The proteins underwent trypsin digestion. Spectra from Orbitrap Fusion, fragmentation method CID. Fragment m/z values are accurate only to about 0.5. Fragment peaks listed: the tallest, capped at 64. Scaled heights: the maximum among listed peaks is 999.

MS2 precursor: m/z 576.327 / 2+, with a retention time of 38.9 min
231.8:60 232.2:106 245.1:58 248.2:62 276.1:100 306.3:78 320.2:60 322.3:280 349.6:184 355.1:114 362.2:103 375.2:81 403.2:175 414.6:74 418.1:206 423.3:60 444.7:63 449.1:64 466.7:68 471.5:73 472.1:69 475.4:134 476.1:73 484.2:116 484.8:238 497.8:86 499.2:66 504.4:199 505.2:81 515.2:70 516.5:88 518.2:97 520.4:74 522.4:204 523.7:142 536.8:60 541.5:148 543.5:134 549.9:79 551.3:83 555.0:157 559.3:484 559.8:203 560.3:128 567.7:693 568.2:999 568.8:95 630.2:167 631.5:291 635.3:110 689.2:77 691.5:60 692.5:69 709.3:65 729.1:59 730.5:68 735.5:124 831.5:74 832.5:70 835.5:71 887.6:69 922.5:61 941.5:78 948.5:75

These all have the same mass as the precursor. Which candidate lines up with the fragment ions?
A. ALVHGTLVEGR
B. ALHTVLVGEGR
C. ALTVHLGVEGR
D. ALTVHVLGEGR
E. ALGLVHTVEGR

Answer: B

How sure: 99%
What each peak is:
  232.2 y2
  418.1 y4
  630.2 y6
  484.2 y9^2
  322.3 b3
  423.3 b4
  522.4 b5
  635.3 b6
  499.2 y5-H2O
  504.4 b5-H2O
  567.7 parent-H2O^2
  568.2 parent-NH3^2
  505.2 b5-H2O iso1